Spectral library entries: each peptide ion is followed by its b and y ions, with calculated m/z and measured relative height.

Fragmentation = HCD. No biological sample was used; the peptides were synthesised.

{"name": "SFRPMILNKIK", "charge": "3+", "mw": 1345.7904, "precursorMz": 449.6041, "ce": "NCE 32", "mz": [147.1128, 196.1080, 235.1077, 244.6344, 251.6710, 260.1969, 308.2130, 310.1547, 364.7551, 366.6967, 388.2918, 391.2088, 488.2616, 502.3347, 556.8522, 600.8497, 615.4188, 619.3021, 630.3865, 728.5029, 732.3862, 845.4702, 859.5434, 959.5131], "intensity": [14, 5, 3, 5, 2, 13, 6, 5, 1, 3, 11, 28, 4, 43, 12, 3, 47, 100, 11, 8, 43, 5, 1, 2], "ion": ["y1", "b3++", "b2", "b4++", "y4++", "y2", "y5++", "b5++", "y6++", "b6++", "y3", "b3", "b4", "y4", "y9++", "b10++", "y5", "b5", "y10++", "y6", "b6", "b7", "y7", "b8"]}

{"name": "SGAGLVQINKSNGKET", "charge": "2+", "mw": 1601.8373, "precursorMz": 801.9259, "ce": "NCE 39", "mz": [120.0655, 145.0608, 216.0979, 273.1194, 377.2031, 386.2034, 434.2245, 485.2718, 548.2675, 613.3304, 635.2995, 726.4145, 763.3945, 877.4374, 990.5214, 1118.5801, 1217.6484], "intensity": [8, 39, 38, 100, 8, 64, 8, 13, 8, 8, 11, 4, 14, 19, 13, 8, 7], "ion": ["y1", "b2", "b3", "b4", "y3", "b5", "y4", "b6", "y5", "b7", "y6", "b8", "y7", "y8", "y9", "y10", "y11"]}

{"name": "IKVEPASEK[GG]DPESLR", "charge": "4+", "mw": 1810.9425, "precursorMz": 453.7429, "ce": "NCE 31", "mz": [175.1190, 188.1212, 235.6523, 242.1863, 284.1787, 288.2030, 301.1689, 319.6972, 341.2547, 358.6823, 363.2133, 375.2350, 448.2248, 470.2973, 479.7513, 504.2776, 544.2725, 548.8035, 567.3501, 587.7886, 601.3304, 606.3170, 623.3071, 638.3872, 671.8335, 716.3574, 725.4192, 854.4618, 958.4952], "intensity": [16, 1, 2, 9, 22, 8, 47, 3, 4, 1, 2, 70, 2, 23, 20, 25, 3, 1, 6, 17, 100, 4, 3, 6, 5, 27, 1, 1, 6], "ion": ["y1", "y3++", "b4++", "b2", "b5++", "y2", "y5++", "b6++", "b3", "y6++", "b7++", "y3", "y11+++", "b4", "y7++", "y4", "y8++", "b9++", "b5", "y9++", "y5", "b10++", "y10++", "b6", "y11++", "y6", "b7", "b8", "y7"]}

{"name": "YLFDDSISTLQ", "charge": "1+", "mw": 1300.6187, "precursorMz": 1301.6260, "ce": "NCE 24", "mz": [147.0764, 260.1605, 277.1547, 361.2082, 448.2402, 539.2500, 561.3243, 648.3563, 654.2770, 741.3090, 763.3832, 854.3931, 878.4102, 941.4251, 1025.4786, 1042.4728, 1155.5569], "intensity": [5, 7, 7, 5, 18, 13, 18, 24, 22, 44, 15, 100, 17, 44, 31, 51, 85], "ion": ["y1", "y2", "b2", "y3", "y4", "b4", "y5", "y6", "b5", "b6", "y7", "b7", "y8", "b8", "y9", "b9", "b10"]}

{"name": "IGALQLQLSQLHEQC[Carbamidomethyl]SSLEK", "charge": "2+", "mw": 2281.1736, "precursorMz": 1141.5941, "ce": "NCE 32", "mz": [147.1128, 171.1128, 242.1499, 276.1554, 355.2340, 389.2395, 476.2715, 483.2926, 563.3035, 596.3766, 723.3342, 724.4352, 779.8801, 837.5193, 843.9094, 851.3928, 900.4515, 947.4780, 964.4807, 980.4354, 1021.0228, 1052.6099, 1056.5414, 1117.4943, 1165.6940, 1230.5784, 1302.7528, 1358.6368, 1431.7954, 1445.6689, 1558.7529, 1686.8115, 1719.8846, 1799.8956, 1893.9487, 1927.9542], "intensity": [8, 16, 100, 11, 31, 12, 15, 53, 16, 28, 28, 25, 4, 13, 4, 22, 18, 9, 14, 39, 12, 6, 7, 65, 5, 30, 8, 20, 8, 69, 51, 24, 3, 25, 4, 6], "ion": ["y1", "b2", "b3", "y2", "b4", "y3", "y4", "b5", "y5", "b6", "y6", "b7", "y13++", "b8", "y14++", "y7", "y15++", "b17++", "y16++", "y8", "y17++", "b10", "y18++", "y9", "b11", "y10", "b12", "y11", "b13", "y12", "y13", "y14", "b15", "y15", "b17", "y16"]}

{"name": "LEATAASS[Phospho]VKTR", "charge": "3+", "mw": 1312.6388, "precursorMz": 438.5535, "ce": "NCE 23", "mz": [175.1190, 243.1339, 276.1666, 314.1711, 404.2616, 414.7024, 415.2187, 450.2209, 500.7448, 536.2634, 557.2930, 600.7847, 757.3604, 828.3975, 899.4346], "intensity": [3, 68, 2, 7, 2, 3, 2, 11, 20, 100, 1, 19, 2, 2, 1], "ion": ["y1", "b2", "y2", "b3", "y3", "y7++", "b4", "y8++", "y9++", "y10++", "b6", "y11++", "y6", "y7", "y8"]}

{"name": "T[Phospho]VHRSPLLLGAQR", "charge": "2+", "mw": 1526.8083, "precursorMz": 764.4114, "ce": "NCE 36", "mz": [175.1190, 303.1775, 431.2361, 544.3202, 555.8408, 624.3702, 657.4042, 673.9044, 867.5411, 954.5731], "intensity": [28, 5, 8, 6, 14, 18, 6, 100, 40, 53], "ion": ["y1", "y2", "y4", "y5", "y10++", "y11++", "y6", "y12++", "y8", "y9"]}